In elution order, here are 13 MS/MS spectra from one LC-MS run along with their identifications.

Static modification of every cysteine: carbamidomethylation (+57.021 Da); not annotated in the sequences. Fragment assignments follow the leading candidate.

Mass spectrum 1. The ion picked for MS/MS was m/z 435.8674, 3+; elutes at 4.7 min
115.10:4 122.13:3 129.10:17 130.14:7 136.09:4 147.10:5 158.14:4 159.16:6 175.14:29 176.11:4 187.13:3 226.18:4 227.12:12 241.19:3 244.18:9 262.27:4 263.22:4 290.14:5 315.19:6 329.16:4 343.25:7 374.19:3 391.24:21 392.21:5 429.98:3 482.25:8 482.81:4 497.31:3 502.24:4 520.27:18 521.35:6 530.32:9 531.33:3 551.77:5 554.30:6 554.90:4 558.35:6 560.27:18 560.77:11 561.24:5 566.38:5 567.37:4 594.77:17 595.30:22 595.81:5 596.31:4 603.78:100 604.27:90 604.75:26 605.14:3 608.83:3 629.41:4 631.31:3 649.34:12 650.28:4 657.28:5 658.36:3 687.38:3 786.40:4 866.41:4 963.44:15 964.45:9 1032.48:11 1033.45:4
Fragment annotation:
158.14,y1-NH3
159.16,a2
175.14,y1
187.13,b2
290.14,y2
315.19,a3
329.16,b6^2+
343.25,b3
391.24,y3
392.21,y3 M+1
482.25,y8^2+
497.31,b5
502.24,y4-H2O
520.27,y4
521.35,y4 M+1
560.27,y9^2+
566.38,b10^2+
594.77,y10-H2O^2+
603.78,y10^2+
631.31,y5-H2O
649.34,y5
650.28,y5 M+1
657.28,b6
786.40,b7
866.41,y7
963.44,y8
964.45,y8 M+1
Top hit: VSRPGCEETDR
Conf.: 99%
Not ruled out: none close
Mods: only the fixed ones
Calculated mass: 1304.5779 Da
Error: +1.9 ppm
Bond coverage: 10 of 10
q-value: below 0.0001
Protein's organism: Nitrosopumilus maritimus

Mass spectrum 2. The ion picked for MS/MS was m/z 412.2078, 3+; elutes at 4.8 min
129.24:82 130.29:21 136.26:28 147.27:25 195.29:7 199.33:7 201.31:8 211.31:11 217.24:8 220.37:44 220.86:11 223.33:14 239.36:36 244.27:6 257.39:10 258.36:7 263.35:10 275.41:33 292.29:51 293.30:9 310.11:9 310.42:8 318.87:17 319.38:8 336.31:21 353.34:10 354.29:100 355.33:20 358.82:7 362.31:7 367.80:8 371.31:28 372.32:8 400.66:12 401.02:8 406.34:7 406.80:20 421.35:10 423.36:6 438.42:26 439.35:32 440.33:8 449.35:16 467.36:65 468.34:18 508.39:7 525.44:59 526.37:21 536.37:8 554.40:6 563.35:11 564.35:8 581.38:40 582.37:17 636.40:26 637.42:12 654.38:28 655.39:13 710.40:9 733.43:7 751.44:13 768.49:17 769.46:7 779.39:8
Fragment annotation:
129.24,y1-H2O
136.26,imm(Y)
147.27,y1
239.36,b2
263.35,y4^2+
275.41,y2
336.31,b3-H2O
354.29,b3
355.33,b3 M+1
406.34,parent-H2O^3+
421.35,y3-NH3
438.42,y3
439.35,a4
449.35,b4-H2O
467.36,b4
468.34,b4 M+1
508.39,y4-NH3
525.44,y4
526.37,y4 M+1
563.35,b5-H2O
581.38,b5
582.37,b5 M+1
654.38,y5
655.39,y5 M+1
710.40,b6
768.49,y6
769.46,y6 M+1
779.39,b7-H2O
Top hit: HTDINESYKK
Conf.: 99%
Not ruled out: none close
Mods: none
Calculated mass: 1233.5990 Da
Error: +2.1 ppm
Bond coverage: 8 of 9
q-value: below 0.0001
Protein's organism: Nitrosopumilus maritimus

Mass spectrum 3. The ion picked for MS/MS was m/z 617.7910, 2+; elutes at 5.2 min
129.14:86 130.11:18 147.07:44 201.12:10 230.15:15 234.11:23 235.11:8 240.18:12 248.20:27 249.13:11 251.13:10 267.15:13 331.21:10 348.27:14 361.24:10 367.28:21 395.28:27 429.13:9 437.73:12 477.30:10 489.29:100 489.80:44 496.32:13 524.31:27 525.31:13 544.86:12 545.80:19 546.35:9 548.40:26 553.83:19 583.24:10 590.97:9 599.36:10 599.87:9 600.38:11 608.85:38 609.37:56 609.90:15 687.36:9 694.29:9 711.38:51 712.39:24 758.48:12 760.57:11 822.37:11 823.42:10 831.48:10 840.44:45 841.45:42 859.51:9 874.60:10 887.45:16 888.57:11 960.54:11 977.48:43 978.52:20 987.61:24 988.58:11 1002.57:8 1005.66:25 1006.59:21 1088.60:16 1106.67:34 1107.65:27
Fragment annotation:
129.14,y1-H2O
147.07,y1
230.15,a3
234.11,y2
240.18,b3-H2O
331.21,y3-NH3
348.27,y3
367.28,a4
395.28,b4
477.30,y4
489.29,y8^2+
496.32,a5
524.31,b5
525.31,b5 M+1
545.80,y9^2+
548.40,y5
608.85,parent-H2O^2+
687.36,b6
711.38,y6
712.39,y6 M+1
758.48,b7
822.37,y7-H2O
840.44,y7
887.45,b8
888.57,b8 M+1
977.48,y8
978.52,y8 M+1
1088.60,b10
Top hit: GSIHEYAENSK
Conf.: 99%
Not ruled out: none close
Mods: none
Calculated mass: 1233.5626 Da
Error: +3.9 ppm
Bond coverage: 9 of 10
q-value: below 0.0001
Protein's organism: Nitrosopumilus maritimus

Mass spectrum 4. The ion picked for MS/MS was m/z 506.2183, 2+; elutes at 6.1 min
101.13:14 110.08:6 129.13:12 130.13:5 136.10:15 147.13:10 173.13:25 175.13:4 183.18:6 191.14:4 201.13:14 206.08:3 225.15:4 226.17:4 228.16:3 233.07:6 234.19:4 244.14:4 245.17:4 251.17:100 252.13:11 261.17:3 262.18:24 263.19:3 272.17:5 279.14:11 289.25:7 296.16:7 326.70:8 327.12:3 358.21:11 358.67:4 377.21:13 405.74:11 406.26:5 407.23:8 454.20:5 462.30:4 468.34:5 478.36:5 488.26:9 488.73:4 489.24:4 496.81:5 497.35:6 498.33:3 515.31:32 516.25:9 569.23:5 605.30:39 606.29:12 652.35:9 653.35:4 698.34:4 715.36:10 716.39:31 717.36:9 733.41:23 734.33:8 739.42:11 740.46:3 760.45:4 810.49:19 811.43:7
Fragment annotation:
129.13,y1-H2O
136.10,imm(Y)
147.13,y1
244.14,y2-H2O
251.17,a2
261.17,b2-H2O
262.18,y2
279.14,b2
358.21,y6-H2O^2+
377.21,y3
407.23,b3
488.26,b4-H2O or y4-H2O
497.35,parent-H2O^2+
605.30,y5
606.29,y5 M+1
715.36,y6-H2O
716.39,y6-NH3
717.36,y6-NH3 M+1
733.41,y6
734.33,y6 M+1
Top hit: DYQVEDDK
Conf.: 99%
Not ruled out: none close
Mods: none
Calculated mass: 1010.4193 Da
Error: +2.7 ppm
Bond coverage: 5 of 7
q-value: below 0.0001
Protein's organism: Nitrosopumilus maritimus

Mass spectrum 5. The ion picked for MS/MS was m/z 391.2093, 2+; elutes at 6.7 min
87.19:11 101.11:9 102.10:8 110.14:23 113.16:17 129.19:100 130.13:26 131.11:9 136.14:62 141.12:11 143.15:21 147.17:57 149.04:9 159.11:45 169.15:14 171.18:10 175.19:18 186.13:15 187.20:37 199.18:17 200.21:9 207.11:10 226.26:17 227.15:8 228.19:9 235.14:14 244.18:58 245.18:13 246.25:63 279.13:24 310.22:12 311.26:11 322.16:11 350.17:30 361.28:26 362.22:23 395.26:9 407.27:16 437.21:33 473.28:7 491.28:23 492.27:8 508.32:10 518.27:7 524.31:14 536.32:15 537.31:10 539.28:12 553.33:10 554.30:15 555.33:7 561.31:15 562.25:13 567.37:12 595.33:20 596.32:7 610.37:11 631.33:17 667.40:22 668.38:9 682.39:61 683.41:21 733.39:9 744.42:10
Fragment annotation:
129.19,y1-H2O
136.14,imm(Y)
147.17,y1
159.11,a2
169.15,b2-H2O
187.20,b2
228.19,y2-H2O
246.25,y2
361.28,y3
518.27,b5-H2O
524.31,y4
536.32,b5
595.33,y5
596.32,y5 M+1
682.39,y6
683.41,y6 M+1
Top hit: VSAYDVK
Conf.: 99%
Not ruled out: none close
Mods: none
Calculated mass: 780.4018 Da
Error: +2.9 ppm
Bond coverage: 6 of 6
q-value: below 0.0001
Protein's organism: Nitrosopumilus maritimus

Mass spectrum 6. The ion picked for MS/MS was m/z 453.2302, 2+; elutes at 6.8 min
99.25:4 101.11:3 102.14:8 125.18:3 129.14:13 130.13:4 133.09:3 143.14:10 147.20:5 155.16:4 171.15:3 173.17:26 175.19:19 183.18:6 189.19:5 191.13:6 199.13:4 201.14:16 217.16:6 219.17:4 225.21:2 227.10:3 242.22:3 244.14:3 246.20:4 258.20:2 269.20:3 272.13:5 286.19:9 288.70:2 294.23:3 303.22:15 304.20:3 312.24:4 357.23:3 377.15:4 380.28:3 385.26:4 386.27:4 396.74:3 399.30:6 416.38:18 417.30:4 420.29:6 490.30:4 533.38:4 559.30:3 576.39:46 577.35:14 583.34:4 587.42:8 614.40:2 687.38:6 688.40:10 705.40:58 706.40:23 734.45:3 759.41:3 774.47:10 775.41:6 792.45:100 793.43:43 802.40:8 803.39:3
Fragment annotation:
173.17,a2
175.19,y1
183.18,b2-H2O
201.14,b2
286.19,y2-NH3
303.22,y2
312.24,b3-H2O
399.30,y3-NH3
416.38,y3
417.30,y3 M+1
490.30,b4
559.30,y4-NH3
576.39,y4
577.35,y4 M+1
687.38,y5-H2O
688.40,y5-NH3
705.40,y5
706.40,y5 M+1
774.47,y6-H2O
792.45,y6
793.43,y6 M+1
Top hit: LSECIQR
Conf.: 99%
Not ruled out: none close
Mods: only the fixed ones
Calculated mass: 904.4437 Da
Error: +2.4 ppm
Bond coverage: 6 of 6
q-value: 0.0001
Protein's organism: Nitrosopumilus maritimus

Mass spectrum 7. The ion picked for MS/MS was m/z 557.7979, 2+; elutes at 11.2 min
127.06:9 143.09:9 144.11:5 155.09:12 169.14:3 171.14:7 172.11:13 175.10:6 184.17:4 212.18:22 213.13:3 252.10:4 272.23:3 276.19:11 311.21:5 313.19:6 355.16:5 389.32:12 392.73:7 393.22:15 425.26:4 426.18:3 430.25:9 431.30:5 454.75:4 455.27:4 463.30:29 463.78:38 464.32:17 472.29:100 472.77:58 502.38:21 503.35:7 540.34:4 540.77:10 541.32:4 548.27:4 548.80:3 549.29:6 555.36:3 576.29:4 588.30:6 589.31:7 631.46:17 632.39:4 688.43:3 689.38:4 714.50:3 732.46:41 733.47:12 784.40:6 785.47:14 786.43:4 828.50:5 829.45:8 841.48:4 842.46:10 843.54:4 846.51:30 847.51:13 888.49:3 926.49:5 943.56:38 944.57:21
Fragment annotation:
155.09,b2-NH3
172.11,b2
175.10,y1
252.10,b3-NH3
276.19,y2
355.16,a4
389.32,y3
463.30,y8-H2O^2+
472.29,y8^2+
502.38,y4
503.35,y4 M+1
548.80,parent-H2O^2+
631.46,y5
632.39,y5 M+1
714.50,y6-H2O
732.46,y6
733.47,y6 M+1
828.50,y7-H2O
829.45,y7-NH3
846.51,y7
847.51,y7 M+1
926.49,y8-NH3
943.56,y8
944.57,y8 M+1
Top hit: GNPNTELITR
Conf.: 99%
Not ruled out: none close
Mods: none
Calculated mass: 1113.5778 Da
Error: +3.1 ppm
Bond coverage: 8 of 9
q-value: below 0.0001
Protein's organism: Nitrosopumilus maritimus

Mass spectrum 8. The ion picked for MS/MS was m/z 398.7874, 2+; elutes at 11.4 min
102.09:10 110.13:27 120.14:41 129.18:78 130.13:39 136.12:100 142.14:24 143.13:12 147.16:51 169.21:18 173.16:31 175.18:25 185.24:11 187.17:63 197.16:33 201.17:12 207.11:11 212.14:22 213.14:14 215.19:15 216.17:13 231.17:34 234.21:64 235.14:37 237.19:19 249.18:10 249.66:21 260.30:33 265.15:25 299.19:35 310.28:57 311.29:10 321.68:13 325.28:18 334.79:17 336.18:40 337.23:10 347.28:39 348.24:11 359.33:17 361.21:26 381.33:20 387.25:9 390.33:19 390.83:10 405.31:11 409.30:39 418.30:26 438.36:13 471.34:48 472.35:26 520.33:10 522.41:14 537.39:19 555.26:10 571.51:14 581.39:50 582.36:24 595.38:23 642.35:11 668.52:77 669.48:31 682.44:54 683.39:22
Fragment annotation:
129.18,y1-H2O
147.16,y1
260.30,y2
325.28,b3
334.79,y6^2+
359.33,y3
438.36,b4
520.33,b5-NH3
537.39,b5
571.51,y5
668.52,y6
669.48,y6 M+1
Top hit: KPVLVLK
Conf.: 90%
Not ruled out: none close
Mods: none
Calculated mass: 795.5582 Da
Error: +2.6 ppm
Bond coverage: 6 of 6
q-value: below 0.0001
Protein's organism: Nitrosopumilus maritimus

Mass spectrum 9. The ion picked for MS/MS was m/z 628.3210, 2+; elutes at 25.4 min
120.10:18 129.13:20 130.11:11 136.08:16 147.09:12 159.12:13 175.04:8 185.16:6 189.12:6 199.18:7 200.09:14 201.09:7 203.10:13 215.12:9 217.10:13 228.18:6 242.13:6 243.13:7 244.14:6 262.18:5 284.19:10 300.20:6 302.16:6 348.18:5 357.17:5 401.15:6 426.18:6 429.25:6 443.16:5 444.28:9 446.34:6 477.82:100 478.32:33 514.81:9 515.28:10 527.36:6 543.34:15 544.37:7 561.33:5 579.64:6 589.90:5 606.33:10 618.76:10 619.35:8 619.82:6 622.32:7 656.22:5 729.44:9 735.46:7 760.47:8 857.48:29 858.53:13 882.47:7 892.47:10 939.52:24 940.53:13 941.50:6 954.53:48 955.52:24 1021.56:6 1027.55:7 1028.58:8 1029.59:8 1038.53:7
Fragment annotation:
129.13,y1-H2O
147.09,y1
159.12,imm(W)
175.04,a2
185.16,b2-H2O
203.10,b2
284.19,b3-H2O
302.16,b3
429.25,y7^2+
477.82,y8^2+
515.28,y4-NH3
527.36,y9^2+
619.35,parent-H2O^2+
760.47,y6
857.48,y7
858.53,y7 M+1
954.53,y8
955.52,y8 M+1
Top hit: SDVPPDLQAWK
Conf.: 99%
Not ruled out: none close
Mods: none
Calculated mass: 1254.6245 Da
Error: +2.4 ppm
Bond coverage: 5 of 10
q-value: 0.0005
Protein's organism: Nitrosopumilus maritimus

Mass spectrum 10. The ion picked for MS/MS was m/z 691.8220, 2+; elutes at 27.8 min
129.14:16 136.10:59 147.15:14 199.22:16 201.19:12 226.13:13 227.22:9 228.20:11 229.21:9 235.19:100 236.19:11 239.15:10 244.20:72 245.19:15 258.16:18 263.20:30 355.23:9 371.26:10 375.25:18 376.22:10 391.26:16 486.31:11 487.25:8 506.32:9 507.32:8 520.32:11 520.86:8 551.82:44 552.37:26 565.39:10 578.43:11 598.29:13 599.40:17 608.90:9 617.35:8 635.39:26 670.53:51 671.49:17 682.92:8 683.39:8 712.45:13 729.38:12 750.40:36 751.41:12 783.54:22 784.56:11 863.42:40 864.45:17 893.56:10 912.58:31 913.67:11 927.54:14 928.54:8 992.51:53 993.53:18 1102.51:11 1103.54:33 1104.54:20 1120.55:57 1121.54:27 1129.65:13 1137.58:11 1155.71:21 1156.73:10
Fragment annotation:
129.14,y1-H2O
147.15,y1
226.13,y2-H2O
235.19,a2
244.20,y2
263.20,b2
375.25,y3
391.26,b3
506.32,y4
520.32,b4
551.82,y9-H2O^2+
617.35,y5-H2O
635.39,y5
682.92,parent-H2O^2+
750.40,y6
751.41,y6 M+1
863.42,y7
864.45,y7 M+1
992.51,y8
993.53,y8 M+1
1102.51,y9-H2O
1103.54,y9-NH3
1104.54,y9-NH3 M+1
1120.55,y9
Top hit: YVQEIDEMMPK
Conf.: 99%
Not ruled out: none close
Mods: none
Calculated mass: 1381.6258 Da
Error: +2.7 ppm
Bond coverage: 9 of 10
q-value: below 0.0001
Protein's organism: Nitrosopumilus maritimus

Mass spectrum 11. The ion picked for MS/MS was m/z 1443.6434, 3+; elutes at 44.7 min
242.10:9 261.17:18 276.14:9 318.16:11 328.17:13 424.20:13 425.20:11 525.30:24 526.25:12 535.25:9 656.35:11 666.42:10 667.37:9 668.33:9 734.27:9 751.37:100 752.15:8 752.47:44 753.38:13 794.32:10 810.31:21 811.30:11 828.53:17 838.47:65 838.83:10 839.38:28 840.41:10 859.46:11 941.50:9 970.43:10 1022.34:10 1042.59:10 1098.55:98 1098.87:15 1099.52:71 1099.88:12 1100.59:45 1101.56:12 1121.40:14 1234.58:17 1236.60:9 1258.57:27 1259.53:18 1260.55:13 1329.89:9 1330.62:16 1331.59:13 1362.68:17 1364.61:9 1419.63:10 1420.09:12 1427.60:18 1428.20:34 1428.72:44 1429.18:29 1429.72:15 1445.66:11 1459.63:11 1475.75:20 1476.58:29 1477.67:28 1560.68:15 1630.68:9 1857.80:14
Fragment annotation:
261.17,y2
276.14,b2
424.20,y3
525.30,y4
751.37,y6
810.31,b7
811.30,b7 M+1
838.47,y7
1022.34,b9
1098.55,y9
1121.40,b10
1234.58,b11
1258.57,y10
1259.53,y10 M+1
1362.68,b12
1427.60,y12-NH3 or y27^2+
1475.75,b13
Top hit: FQDSDGCPDVLQLPISGDADGDGLLNANDACPYSPETYNK
Conf.: 90%
Not ruled out: none close
Mods: only the fixed ones
Calculated mass: 4327.8798 Da
Error: +6.6 ppm
Bond coverage: 14 of 39
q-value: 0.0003
Protein's organism: Nitrosopumilus maritimus

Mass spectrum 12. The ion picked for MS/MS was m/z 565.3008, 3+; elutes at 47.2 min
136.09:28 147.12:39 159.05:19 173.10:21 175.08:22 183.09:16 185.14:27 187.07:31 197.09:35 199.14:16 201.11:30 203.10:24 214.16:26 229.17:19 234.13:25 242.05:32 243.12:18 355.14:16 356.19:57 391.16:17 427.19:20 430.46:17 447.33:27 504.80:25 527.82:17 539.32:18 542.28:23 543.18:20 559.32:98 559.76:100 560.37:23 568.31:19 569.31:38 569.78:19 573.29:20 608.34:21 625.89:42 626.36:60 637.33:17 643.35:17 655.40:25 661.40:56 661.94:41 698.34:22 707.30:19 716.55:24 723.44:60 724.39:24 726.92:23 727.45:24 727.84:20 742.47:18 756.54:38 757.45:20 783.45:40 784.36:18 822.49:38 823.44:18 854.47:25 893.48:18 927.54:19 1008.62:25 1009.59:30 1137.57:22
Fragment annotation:
147.12,y1
187.07,b3^2+
214.16,a2
234.13,y2
242.05,b2
355.14,b3-H2O
356.19,b3-NH3
427.19,b4-NH3
447.33,y8^2+
504.80,y9^2+
539.32,b5-H2O
559.32,parent-H2O^3+
569.31,y10^2+
608.34,y5
625.89,y11^2+
661.40,y12^2+
723.44,y6
724.39,y6 M+1
726.92,y13^2+
783.45,y14^2+
822.49,y7
823.44,y7 M+1
893.48,y8
1008.62,y9
1137.57,y10
Top hit: QLMALEDAVDKVFSK
Conf.: 99%
Not ruled out: none close
Mods: none
Calculated mass: 1692.8757 Da
Error: +2.9 ppm
Bond coverage: 12 of 14
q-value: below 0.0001
Protein's organism: Nitrosopumilus maritimus

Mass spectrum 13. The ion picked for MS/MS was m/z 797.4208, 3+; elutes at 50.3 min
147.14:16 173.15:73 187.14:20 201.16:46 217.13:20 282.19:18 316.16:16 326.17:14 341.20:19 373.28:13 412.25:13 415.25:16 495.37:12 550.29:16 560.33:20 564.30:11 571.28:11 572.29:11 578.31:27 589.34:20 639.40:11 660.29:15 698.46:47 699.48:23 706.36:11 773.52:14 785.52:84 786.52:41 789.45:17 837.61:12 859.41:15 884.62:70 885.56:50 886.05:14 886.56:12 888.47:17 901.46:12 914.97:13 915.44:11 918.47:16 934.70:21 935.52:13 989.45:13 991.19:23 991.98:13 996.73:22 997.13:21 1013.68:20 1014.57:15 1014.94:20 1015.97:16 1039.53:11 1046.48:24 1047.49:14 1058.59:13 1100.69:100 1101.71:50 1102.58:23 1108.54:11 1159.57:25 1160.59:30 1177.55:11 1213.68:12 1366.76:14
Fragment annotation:
147.14,y1
173.15,a2
187.14,y3^2+
201.16,b2
282.19,b3-H2O
373.28,y3
415.25,b4
550.29,a5
560.33,b5-H2O
578.31,b5
589.34,b11^2+
698.46,y6
699.48,y6 M+1
785.52,y7
786.52,y7 M+1
789.45,b7
884.62,y8
885.56,y8 M+1
901.46,b8-NH3
918.47,b8
989.45,b9
1013.68,y9
1014.57,y9 M+1
1058.59,b10-H2O
1100.69,y10
1101.71,y10 M+1
1159.57,b11-H2O
1160.59,b11-NH3
1177.55,b11
1213.68,y11
Top hit: LSVDYPNEASTISEVSPLDLLK
Conf.: 99%
Not ruled out: none close
Mods: none
Calculated mass: 2389.2264 Da
Error: +5.9 ppm
Bond coverage: 14 of 21
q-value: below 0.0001
Protein's organism: Nitrosopumilus maritimus

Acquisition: The biological material was derived from Nitrosopumilus maritimus SCM1. The sample: strain: SCM1; material: whole cells; medium: trace metal clean medium with 1 mM ammonia. The protease here was trypsin. Instrument: Orbitrap Fusion. Fragment tolerance: 0.5 m/z.